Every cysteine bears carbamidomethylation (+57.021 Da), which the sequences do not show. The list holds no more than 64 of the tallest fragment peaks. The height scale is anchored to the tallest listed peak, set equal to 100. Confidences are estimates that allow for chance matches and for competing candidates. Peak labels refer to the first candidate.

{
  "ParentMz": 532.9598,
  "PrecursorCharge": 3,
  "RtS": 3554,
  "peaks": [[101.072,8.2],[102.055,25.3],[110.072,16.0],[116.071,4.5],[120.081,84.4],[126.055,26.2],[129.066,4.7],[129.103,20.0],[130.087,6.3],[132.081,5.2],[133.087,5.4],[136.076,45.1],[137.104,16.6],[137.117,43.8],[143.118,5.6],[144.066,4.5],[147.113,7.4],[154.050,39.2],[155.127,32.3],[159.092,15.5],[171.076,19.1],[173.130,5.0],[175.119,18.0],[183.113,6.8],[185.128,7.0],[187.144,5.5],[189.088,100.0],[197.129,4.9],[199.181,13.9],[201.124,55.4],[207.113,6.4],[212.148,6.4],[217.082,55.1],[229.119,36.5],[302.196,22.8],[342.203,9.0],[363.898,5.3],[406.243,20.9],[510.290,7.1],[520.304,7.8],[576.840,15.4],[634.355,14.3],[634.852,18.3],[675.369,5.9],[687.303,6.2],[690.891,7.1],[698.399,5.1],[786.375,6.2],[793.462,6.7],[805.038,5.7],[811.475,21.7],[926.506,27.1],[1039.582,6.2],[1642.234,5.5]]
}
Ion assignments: 102.055 = imm. E; 120.081 = imm. F; 137.117 = y1-H2O; 155.127 = y1; 189.088 = a2; 201.124 = int. ID-CO; 207.113 = y3-H2O++; 217.082 = b2; 229.119 = int. ID; 302.196 = y2; 342.203 = int. IDL; 406.243 = y6++; 510.290 = int. IR(+10)TE; 520.304 = y8++; 576.840 = y9++; 634.355 = y10++; 634.852 = y10++ isotope; 690.891 = y11++; 698.399 = y5; 793.462 = y6-H2O; 811.475 = y6; 926.506 = y7; 1039.582 = y8
Proposed sequence: SEIDLLDIR(+10)TEFK(+8)
Est. probability: 99%
Molecular formula: C58[13C]12H115N11[15N]6O24 | Theoretical neutral mass: 1595.8526 Da | Matched intensity: 64% | Bond coverage: 9 of 12 | Measured neutral mass: 1595.858 Da | Order not shown by the fragments: S1-E2, R9-E11

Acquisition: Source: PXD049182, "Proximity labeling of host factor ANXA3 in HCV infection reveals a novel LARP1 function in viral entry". The sample: organism: Homo sapiens; hepatitis C virus; strain: Huh7.5; material: cell lysate streptavidin pull-down; extract: biotinylated proteins, streptavidin enrichment, in-gel trypsin digest. For digestion, trypsin was used. Run on Q Exactive, fragmented with HCD.